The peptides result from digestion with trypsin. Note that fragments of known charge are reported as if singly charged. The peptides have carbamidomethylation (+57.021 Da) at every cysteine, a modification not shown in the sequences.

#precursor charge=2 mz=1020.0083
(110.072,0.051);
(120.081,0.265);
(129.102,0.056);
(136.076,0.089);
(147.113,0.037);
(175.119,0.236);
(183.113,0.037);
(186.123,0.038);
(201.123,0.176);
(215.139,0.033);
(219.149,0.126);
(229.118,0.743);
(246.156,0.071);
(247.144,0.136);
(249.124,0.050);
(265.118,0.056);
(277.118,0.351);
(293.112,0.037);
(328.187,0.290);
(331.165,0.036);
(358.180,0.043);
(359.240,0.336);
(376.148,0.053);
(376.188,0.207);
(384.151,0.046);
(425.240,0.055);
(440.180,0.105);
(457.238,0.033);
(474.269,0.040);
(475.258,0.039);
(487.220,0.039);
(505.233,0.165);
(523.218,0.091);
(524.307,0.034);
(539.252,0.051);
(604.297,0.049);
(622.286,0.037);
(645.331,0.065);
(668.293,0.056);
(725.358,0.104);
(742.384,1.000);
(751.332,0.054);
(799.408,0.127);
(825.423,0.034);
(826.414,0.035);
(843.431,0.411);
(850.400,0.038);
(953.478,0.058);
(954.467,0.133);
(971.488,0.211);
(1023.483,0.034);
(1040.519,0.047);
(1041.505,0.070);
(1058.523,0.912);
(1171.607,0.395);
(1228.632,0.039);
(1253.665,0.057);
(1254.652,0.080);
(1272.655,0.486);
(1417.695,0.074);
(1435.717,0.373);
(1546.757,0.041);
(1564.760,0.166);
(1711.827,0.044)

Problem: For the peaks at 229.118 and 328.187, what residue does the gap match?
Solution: Peak-to-peak difference 99.069; matches valine (V), residue mass 99.068.

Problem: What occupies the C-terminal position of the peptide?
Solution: It is arginine (R).

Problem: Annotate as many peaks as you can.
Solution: y1 = 175.119, y2 = 246.156, y3 = 359.240, y4 = 474.269, y6 = 645.331, y7 = 742.384, y8 = 843.431, y9 = 971.488, y10 = 1058.523, y11 = 1171.607, y12 = 1272.655, y13 = 1435.717, y14 = 1564.760, y15 = 1711.827, b2 = 229.118, b3 = 328.187, b4 = 475.258, b5 = 604.297, y7-NH3 = 725.358, y8-H2O = 825.423, y9-H2O = 953.478, y9-NH3 = 954.467, y10-H2O = 1040.519, y10-NH3 = 1041.505, y12-H2O = 1254.652, y13-H2O = 1417.695, y14-H2O = 1546.757, b7-H2O = 850.400, a2 = 201.123, int TL = 215.139, int VF-CO = 219.149, int VF = 247.144, int FE-CO = 249.124, int YT = 265.118, int FE = 277.118, int EY = 293.112, int EVF = 376.188, int PGND = 384.151, int FEY = 440.180, int VFEY = 539.252, immonium F = 120.081, immonium Y = 136.076

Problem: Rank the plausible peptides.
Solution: VEVFEYTLSQTPGNDLAR
Estimated confidence: 0.99
Also possible: none

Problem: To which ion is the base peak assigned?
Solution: The ion observed at m/z 742.384 is y7. It represents the last 7 residues (PGNDLAR), charge 1+.

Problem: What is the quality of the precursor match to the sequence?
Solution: m/z calculated: 1020.0076. Resulting error: +0.6 ppm.